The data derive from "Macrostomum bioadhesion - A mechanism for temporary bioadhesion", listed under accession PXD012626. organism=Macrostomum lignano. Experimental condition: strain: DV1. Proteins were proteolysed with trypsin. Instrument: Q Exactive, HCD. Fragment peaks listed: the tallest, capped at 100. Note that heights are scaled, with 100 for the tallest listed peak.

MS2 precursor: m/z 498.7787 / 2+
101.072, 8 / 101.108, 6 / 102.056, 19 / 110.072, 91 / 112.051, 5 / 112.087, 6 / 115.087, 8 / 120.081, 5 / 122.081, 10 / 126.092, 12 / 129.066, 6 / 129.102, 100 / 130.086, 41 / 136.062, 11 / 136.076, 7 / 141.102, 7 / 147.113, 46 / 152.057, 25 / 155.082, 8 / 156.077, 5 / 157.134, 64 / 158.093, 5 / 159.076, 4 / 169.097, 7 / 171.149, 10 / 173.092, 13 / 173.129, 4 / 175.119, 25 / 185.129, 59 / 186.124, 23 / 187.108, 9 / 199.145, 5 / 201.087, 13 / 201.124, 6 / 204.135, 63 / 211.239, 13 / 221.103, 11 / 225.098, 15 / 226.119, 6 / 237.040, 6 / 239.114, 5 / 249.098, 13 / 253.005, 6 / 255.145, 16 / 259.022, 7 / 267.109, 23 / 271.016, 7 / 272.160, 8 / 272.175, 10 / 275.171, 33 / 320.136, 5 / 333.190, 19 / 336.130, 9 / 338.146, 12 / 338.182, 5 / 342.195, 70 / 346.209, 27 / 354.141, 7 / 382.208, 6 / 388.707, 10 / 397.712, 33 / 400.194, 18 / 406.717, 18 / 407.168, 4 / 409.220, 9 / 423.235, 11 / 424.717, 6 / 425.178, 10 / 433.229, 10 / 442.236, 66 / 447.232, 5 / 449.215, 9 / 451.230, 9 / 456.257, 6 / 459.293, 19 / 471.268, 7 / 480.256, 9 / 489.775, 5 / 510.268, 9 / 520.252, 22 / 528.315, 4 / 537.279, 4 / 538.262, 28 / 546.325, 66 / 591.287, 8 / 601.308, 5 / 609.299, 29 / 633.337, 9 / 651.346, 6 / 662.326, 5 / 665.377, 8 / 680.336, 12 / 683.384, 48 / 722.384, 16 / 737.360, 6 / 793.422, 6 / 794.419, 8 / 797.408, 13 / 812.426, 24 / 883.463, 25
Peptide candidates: {"IAEHSLAAGK": 0.99}
Mods: none; Elemental formula: C43H73N13O14; Calculated mass: 995.5400 Da; Share of listed intensity explained: 76%; Bond coverage: 9 of 9; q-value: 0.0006; Observed mass: 995.543 Da; Order taken from the database: none
Annotation: internal AG-CO (101.072) | imm. K (101.108) | imm. E (102.056) | imm. H (110.072) | internal AG (129.066) | y1-H2O (129.102) | y1-NH3 (130.086) | y1 (147.113) | a2 (157.134) | internal AE-CO (173.092) | internal SL-CO (173.129) | b2 (185.129) | y2-H2O (186.124) | y2-NH3 (187.108) | internal AE (201.087) | internal SL (201.124) | y2 (204.135) | internal HS (225.098) | internal EH-CO (239.114) | internal EH-H2O (249.098) | internal EH (267.109) | internal SLA (272.160) | y3 (275.171) | internal AEH-H2O (320.136) | y7-H2O++ (333.190) | internal EHS-H2O (336.130) | internal AEH (338.146) | internal HSL (338.182) | y7++ (342.195) | y4 (346.209) | internal EHS (354.141) | y8-H2O++ (397.712) | y8++ (406.717) | internal HSLA (409.220) | a4 (423.235) | internal AEHS (425.178) | y9-H2O++ (433.229) | y9++ (442.236) | b4 (451.230) | y5 (459.293) | p-H2O++ (489.775) | a5 (510.268) | b5-H2O (520.252) | y6-H2O (528.315) | b5 (538.262) | y6 (546.325) | b6-H2O (633.337) | b6 (651.346) | y7-H2O (665.377) | y7 (683.384) | b7 (722.384) | b8 (793.422) | y8-H2O (794.419) | y8 (812.426) | y9 (883.463)